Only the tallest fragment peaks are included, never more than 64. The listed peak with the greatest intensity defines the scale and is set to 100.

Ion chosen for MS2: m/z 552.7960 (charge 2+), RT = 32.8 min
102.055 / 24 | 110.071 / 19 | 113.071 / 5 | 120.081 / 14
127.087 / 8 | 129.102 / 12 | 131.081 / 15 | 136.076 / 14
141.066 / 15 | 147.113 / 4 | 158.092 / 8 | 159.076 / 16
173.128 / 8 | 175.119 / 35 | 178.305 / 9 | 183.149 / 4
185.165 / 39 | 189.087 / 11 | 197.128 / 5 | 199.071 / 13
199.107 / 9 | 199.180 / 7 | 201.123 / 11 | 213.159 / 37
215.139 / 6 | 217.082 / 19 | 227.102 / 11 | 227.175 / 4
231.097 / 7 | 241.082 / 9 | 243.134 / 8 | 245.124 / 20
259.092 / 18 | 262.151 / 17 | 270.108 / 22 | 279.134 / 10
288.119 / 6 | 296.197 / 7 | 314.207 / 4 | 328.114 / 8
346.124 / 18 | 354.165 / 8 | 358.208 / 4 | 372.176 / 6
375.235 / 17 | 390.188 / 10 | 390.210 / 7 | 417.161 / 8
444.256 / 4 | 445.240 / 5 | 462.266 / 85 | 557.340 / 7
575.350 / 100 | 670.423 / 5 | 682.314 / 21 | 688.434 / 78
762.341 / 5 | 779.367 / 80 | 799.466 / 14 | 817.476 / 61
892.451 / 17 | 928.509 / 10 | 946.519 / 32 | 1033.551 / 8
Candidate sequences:
1) ASEELLSISR	99%
Mass error: -4.3 ppm; Order taken from the database: none
Assignments:
102.055: imm(E)
131.081: a2
141.066: b2-H2O
158.092: y1-NH3
159.076: b2
173.128: internal LS-CO
175.119: y1
189.087: internal SE-CO
199.071: internal SE-H2O
199.180: internal LL-CO
201.123: internal LS
215.139: internal EL-CO
217.082: internal SE
227.175: internal LL
231.097: internal EE-CO
241.082: internal EE-H2O
243.134: internal EL
245.124: y2-NH3
259.092: internal EE
262.151: y2
270.108: b3-H2O
288.119: b3
296.197: internal LLS-H2O
314.207: internal LLS
328.114: internal SEE-H2O
346.124: internal SEE
354.165: internal EEL-H2O
358.208: y3-NH3
372.176: internal EEL
375.235: y3
417.161: b4
444.256: y4-H2O
445.240: y4-NH3
462.266: y4
557.340: y5-H2O
575.350: y5
670.423: y6-H2O
688.434: y6
799.466: y7-H2O
817.476: y7
928.509: y8-H2O
946.519: y8
1033.551: y9

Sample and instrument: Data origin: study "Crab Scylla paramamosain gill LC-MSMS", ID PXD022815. Biological source: Scylla paramamosain. The proteins had been digested by trypsin. Fragmentation by HCD; spectra measured on Orbitrap Fusion Lumos.